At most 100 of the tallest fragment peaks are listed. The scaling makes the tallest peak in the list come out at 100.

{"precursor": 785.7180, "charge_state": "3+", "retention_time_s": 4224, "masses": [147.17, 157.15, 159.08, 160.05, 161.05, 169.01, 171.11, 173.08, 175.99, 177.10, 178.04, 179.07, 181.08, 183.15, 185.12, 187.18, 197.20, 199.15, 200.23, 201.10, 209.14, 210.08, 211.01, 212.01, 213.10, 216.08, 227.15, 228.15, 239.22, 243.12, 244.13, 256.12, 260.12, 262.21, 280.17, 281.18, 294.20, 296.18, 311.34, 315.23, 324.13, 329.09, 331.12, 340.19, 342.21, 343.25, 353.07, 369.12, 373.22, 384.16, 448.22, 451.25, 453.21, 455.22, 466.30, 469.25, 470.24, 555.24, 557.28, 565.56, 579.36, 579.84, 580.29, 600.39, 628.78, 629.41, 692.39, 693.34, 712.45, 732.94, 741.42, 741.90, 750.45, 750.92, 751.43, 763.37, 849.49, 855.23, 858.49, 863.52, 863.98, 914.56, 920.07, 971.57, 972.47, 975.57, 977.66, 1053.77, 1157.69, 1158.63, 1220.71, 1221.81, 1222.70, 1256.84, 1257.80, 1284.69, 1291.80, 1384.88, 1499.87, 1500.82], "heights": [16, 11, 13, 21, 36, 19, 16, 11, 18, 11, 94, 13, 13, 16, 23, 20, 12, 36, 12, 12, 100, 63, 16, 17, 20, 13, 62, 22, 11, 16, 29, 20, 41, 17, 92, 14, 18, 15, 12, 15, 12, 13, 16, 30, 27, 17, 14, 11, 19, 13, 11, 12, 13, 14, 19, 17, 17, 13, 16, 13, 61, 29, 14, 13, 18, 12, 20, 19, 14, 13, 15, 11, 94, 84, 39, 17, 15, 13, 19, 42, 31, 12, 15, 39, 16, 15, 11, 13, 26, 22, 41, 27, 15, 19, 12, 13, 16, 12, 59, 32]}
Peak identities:
y2	161.05
y4	331.12
b2	209.14
b3	280.17
b5	448.22
b7++	373.22
b8	858.49
b11	1157.69
b11++	579.36
b12	1256.84
b14	1499.87
b14++	750.45
b16++	863.52
b17++	920.07
b3-H2O	262.21
b18-H2O++	975.57
a2	181.08
y8-H2O or b14-H2O++	741.42
y10 or b9	971.57
b11 iso1	1158.63
b12 iso1	1257.80
b14 iso1	1500.82
Best match: AHAPAC(cam)HLLGEVQDPELEGGLAA - 99%
Mods: carbamidomethylation on C6
Explained intensity: 33%
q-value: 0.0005
Specificity: one end was not made by the enzyme
Order not fixed by the main ion series: A1-H2, P4-A5, C6-H7, L9-E11, Q13-D14, P15-E16, E18-G19, G20-L21

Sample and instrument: Cleaved with trypsin. Fragmentation used: HCD. Expect fragment mass errors of up to 0.5 m/z.